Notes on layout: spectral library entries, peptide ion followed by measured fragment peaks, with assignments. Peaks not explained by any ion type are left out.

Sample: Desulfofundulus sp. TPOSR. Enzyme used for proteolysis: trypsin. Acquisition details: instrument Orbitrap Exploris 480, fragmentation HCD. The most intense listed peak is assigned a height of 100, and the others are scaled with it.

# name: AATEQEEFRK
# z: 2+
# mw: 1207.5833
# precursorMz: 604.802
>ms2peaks
101.071 [7] [imm Q]
115.088 [41] [a2+]
129.103 [27] [y1-H2O+]
130.087 [9] [y1-NH3+]
143.082 [41] [b2+]
147.113 [17] [y1+]
203.103 [17] [int(TE-CO)]
213.087 [12] [int(TE-H2O)]
226.118 [16] [b3-H2O+]
231.098 [28] [int(TE)]
244.131 [38] [b3+]
258.109 [7] [int(EQ)]
303.215 [10] [y2+]
355.163 [21] [b4-H2O+]
410.206 [17] [y6-NH3++]
418.720 [11] [y6++]
450.285 [28] [y3+]
474.234 [19] [y7-H2O++]
483.237 [26] [y7++]
524.756 [24] [y8-H2O++]
533.764 [95] [y8++]
560.270 [12] [y9-H2O++]
569.286 [34] [y9++]
579.325 [35] [y4+]
595.797 [56] [prec-H2O++]
690.349 [10] [y5-H2O+]
708.370 [78] [y5+]
818.417 [13] [y6-H2O+]
819.398 [24] [y6-NH3+]
836.433 [100] [y6+]
947.464 [8] [y7-H2O+]
948.448 [12] [y7-NH3+]
965.477 [74] [y7+]
1049.503 [11] [y8-NH3+]
1066.517 [54] [y8+]
Chance of being right: 0.99